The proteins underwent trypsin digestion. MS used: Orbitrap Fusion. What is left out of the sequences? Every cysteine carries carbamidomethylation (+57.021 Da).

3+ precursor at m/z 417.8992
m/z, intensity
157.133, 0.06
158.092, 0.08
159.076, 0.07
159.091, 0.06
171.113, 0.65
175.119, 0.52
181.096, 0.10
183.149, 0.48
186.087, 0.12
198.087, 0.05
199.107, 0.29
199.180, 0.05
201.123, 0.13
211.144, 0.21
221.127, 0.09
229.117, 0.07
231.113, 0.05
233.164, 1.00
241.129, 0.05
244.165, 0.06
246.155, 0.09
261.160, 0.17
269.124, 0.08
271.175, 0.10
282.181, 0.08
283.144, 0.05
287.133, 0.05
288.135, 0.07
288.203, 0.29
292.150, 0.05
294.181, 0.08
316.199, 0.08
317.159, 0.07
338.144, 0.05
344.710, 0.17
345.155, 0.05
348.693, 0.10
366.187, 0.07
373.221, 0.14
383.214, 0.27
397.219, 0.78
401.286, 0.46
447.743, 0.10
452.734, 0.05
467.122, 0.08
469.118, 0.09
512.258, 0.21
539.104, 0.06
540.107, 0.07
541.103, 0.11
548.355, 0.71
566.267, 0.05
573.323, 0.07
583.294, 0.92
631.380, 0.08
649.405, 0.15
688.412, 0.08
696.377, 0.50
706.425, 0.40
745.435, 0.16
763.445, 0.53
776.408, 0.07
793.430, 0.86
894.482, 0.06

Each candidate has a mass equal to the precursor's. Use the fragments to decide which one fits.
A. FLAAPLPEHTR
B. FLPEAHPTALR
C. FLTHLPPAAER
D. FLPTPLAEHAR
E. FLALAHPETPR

Chosen: D (FLPTPLAEHAR). In terms of matched b and y ions, the counts are 2 for A, 5 for B, 2 for C, 13 for D and 3 for E.

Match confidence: 0.99
Peak identities: y1-NH3 at 158.092, internal PT-CO at 171.113, y1 at 175.119, internal PT-H2O at 181.096, internal LP-CO at 183.149, internal PT at 199.107, internal LP at 211.144, a2 at 233.164, y2 at 246.155, b2 at 261.160, internal PLA at 282.181, y5-H2O++ at 283.144, y5++ at 292.150, internal AEH at 338.144, y6++ at 348.693, y3-NH3 at 366.187, y3 at 383.214, y7++ at 397.219, y8++ at 447.743, y4 at 512.258, y5-NH3 at 566.267, y5 at 583.294, y6 at 696.377, y7-NH3 at 776.408, y7 at 793.430, y8 at 894.482
Further peaks fit a co-eluting peptide: AGGTFILR [z=2] - b3 at 186.087, b4 at 287.133, y2 at 288.203, y3 at 401.286, y4 at 548.355, y5 at 649.405, y6 at 706.425, y7 at 763.445